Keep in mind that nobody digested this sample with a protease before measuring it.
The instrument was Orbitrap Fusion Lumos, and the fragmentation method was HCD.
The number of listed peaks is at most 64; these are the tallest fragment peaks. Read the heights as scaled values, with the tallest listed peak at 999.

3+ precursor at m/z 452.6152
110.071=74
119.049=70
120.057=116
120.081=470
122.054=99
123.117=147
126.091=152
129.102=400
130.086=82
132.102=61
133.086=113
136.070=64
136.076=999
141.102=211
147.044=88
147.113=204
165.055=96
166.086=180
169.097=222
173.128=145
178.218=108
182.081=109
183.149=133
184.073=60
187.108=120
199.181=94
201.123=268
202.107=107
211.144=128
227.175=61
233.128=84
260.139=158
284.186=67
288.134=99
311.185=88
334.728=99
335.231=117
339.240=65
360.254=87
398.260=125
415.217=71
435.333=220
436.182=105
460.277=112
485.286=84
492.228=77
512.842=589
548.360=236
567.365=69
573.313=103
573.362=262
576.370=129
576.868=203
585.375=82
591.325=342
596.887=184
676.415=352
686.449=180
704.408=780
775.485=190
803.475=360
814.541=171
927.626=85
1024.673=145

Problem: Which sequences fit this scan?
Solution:
- YPAPLKIIDVVK (confidence 99%)

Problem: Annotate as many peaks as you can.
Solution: 129.102 -> y1-H2O, 130.086 -> y1-NH3, 136.076 -> immonium Y, 147.113 -> y1, 173.128 -> y3++, 233.128 -> a2, 339.240 -> int. PLK, 398.260 -> y11+++, 460.277 -> y4, 512.842 -> y9++, 548.360 -> y10++, 573.362 -> y5, 596.887 -> y11++, 686.449 -> y6, 814.541 -> y7, 927.626 -> y8, 1024.673 -> y9